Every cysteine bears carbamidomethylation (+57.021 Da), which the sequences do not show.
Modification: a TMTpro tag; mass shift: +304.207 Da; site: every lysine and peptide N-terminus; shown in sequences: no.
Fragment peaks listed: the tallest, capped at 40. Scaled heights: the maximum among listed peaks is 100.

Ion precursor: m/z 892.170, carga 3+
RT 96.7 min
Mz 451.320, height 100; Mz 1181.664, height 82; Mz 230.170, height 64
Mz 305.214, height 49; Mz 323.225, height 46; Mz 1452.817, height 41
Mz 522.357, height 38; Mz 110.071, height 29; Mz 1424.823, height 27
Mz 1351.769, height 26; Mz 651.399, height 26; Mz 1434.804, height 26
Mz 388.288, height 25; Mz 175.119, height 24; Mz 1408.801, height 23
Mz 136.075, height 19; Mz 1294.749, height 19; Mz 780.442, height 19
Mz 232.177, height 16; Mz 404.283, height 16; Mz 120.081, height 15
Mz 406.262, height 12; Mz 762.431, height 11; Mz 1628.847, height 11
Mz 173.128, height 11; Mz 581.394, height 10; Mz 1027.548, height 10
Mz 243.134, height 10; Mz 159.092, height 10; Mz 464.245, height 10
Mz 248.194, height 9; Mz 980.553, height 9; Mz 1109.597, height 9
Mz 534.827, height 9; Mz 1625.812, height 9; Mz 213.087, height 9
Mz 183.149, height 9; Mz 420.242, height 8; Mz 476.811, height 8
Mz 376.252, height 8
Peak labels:
451.320	y1 +K
522.357	y2 +A
651.399	y3 +E
780.442	y4 +E
980.553	y6 +SL
1109.597	y7 +E
1181.664	b5
1294.749	b6 +L
1351.769	b7 +G
1452.817	b8 +T
762.431	y4-H2O
1434.804	b8-H2O
1424.823	a8
243.134	int IE
305.214	intact tag
Sequence: KVDDDLGTIESLEEAK
Confidence: 98%
Could also be: n/a
Mods: only the fixed ones
Formula: C98[13C]21H199N21[15N]6O40
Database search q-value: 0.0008
Protein match: Myosin-10 (Myh10, Q61879)
Residues: 1379-1394
Measured neutral mass: 2673.488 Da
Order not shown by the fragments: K1-D5, S11-L12

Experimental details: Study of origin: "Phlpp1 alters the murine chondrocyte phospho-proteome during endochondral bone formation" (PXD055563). Organism of origin: Mus musculus. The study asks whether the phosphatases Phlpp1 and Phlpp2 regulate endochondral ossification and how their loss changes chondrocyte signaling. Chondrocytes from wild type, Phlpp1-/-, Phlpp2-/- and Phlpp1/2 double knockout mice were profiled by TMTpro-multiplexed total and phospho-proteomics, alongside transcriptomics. Sample conditions: material: chondrocytes; extract: total protein (unenriched); fraction: 08. Proteins were subjected to digestion with trypsin. The spectra were recorded on Orbitrap Fusion Lumos.